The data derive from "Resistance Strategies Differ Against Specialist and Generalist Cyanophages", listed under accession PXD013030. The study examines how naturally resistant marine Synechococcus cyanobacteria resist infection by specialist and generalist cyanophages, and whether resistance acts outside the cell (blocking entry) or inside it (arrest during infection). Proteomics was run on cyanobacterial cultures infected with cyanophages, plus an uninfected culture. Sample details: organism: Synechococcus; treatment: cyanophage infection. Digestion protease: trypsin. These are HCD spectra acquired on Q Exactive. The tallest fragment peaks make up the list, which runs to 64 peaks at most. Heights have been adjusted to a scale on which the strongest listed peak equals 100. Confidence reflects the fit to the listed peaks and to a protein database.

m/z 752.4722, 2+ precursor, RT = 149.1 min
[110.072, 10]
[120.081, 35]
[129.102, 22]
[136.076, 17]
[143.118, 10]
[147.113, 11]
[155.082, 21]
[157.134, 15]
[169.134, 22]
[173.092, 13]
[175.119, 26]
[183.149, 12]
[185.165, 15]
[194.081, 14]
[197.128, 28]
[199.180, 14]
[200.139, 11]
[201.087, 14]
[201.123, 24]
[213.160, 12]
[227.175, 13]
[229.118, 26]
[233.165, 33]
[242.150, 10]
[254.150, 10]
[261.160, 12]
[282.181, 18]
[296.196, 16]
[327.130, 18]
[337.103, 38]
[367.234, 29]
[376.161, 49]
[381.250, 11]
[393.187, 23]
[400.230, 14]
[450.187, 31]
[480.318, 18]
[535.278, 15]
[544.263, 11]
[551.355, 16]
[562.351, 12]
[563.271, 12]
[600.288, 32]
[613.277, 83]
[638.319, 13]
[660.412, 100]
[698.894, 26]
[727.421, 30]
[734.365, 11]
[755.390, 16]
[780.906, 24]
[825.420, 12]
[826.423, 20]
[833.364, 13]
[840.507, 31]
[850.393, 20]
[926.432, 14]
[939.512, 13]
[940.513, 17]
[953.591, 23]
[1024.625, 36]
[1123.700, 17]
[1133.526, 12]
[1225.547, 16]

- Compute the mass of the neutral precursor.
  With 1.00728 as the proton mass, (m/z − 1.00728) × 2 = 1502.930 Da.

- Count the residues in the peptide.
  Peptide length = 15 residues.

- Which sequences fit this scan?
  ALPVVAIIGRPNVGK
Conf.: very strong
Lower-ranked matches: -

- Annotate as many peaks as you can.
  147.113 y_1; 727.421 y_7; 840.507 y_8; 953.591 y_9; 1024.625 y_10; 1123.700 y_11; 562.351 y_11++; 660.412 y_13++; 282.181 b_3; 381.250 b_4; 480.318 b_5; 551.355 b_6; 129.102 y_1-H2O; 157.134 a_2; 296.196 int(PVV); 367.234 int(PVVA)

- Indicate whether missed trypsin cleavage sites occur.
  It has none.

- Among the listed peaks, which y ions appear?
  y1, y7, y8, y9, y10, y11 and y13.